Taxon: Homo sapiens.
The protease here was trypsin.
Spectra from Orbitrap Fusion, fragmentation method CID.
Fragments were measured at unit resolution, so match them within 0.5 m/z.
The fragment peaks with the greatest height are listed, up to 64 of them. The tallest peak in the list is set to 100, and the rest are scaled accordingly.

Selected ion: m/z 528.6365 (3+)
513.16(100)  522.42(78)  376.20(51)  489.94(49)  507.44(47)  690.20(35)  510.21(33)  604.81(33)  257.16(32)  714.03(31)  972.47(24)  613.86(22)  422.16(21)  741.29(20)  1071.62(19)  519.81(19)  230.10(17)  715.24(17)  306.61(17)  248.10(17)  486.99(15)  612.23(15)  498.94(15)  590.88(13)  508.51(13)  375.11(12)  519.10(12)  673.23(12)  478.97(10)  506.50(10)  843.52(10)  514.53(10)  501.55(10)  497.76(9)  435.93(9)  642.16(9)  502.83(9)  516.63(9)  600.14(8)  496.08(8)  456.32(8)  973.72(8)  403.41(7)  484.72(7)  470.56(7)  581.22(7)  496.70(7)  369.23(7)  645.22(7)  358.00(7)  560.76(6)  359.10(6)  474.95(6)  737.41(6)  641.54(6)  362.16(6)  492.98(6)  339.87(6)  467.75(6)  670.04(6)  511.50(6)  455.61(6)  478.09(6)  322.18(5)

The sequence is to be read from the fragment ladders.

Given a precursor m/z of 528.6365 and a charge of 3+, the neutral mass equals 1582.888 Da.

y ladder as read from the C-terminus, with water plus a proton (19.018) as the base:
y1 376.20: +357.18 = K(+229.16)
y2 513.16: +136.96 = H
y3 612.23: +99.07 = V
y4 741.29: +129.06 = E
Whole peptide (MH+) minus the last y ion: 842.60 = an unread stretch

b ions read from the N-terminal end; the starting point is a proton (1.007):
b ion 673.23: +672.22 = an unread stretch
b ion 843.52: +170.29 = perhaps A + V, or G + L/I (order unknown)
b ion 972.47: +128.95 = E
b ion 1071.62: +99.15 = V
Gap from the last b ion to MH+ - H2O: 494.26 = perhaps H + K(+229.16) (order unknown)

From these steps alone: <672.22><170.29>EVHK[+229.1629].

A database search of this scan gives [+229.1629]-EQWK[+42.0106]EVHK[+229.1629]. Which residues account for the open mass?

Gap 672.22 -> [+229.1629]-EQW (672.343)
Gap 170.29 -> K[+42.0106] (170.106)
Peptide mass: 1582.887 Da (calculated).

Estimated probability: 99%
Assignments: 257.16: y2++, 306.61: y3++, 362.16: y4-H2O++, 376.20: y1, 422.16: b4++, 456.32: y5++, 486.99: b2 or b5++, 496.08: y2-NH3, 513.16: y2, 522.42: p-H2O+++, 604.81: b7++, 612.23: y3, 645.22: a3, 673.23: b3, 741.29: y4, 843.52: b4, 972.47: b5, 1071.62: b6